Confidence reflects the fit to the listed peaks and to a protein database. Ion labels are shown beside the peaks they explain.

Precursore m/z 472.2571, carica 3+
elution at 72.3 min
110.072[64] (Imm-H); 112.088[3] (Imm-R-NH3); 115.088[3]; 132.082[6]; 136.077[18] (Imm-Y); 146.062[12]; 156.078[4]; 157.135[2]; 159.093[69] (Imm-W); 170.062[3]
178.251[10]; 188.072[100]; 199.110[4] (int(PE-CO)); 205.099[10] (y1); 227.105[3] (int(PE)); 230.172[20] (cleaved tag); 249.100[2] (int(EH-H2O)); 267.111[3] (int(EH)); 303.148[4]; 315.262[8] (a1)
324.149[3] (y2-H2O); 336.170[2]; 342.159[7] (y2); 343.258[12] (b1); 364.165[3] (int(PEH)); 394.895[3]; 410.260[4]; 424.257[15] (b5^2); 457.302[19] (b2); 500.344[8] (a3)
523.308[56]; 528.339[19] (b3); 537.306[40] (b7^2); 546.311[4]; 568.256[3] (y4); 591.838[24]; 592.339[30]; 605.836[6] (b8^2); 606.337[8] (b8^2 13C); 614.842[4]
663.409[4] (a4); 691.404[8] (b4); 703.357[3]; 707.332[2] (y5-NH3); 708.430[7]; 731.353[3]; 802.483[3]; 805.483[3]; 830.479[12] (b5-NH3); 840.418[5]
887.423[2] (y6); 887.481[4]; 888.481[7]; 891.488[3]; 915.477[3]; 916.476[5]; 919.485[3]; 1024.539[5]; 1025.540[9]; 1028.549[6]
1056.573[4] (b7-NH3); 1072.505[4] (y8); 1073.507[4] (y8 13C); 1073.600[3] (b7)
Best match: (tmt)-INAYRPEHW (99%)
Calculated mass: 1413.7356 Da
Intensity explained: 53%
From protein: DNA mismatch repair protein MutS (mutS, B8FWE9)
Position in protein: 240-248
Precursor neutral mass: 1413.749 Da
Order not fixed by the main ion series: P6-E7

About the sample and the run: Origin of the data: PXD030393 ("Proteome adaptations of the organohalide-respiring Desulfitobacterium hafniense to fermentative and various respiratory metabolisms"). organism=Desulfitobacterium hafniense DCB-2. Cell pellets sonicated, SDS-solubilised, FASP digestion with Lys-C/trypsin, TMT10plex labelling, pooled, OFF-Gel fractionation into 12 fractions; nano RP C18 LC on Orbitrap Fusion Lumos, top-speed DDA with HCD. The sample: strain: DCB-2; material: cells; extract: OFF-Gel peptide fraction; fraction: 10. The digestion used trypsin. Instrument: Orbitrap Fusion Lumos, HCD.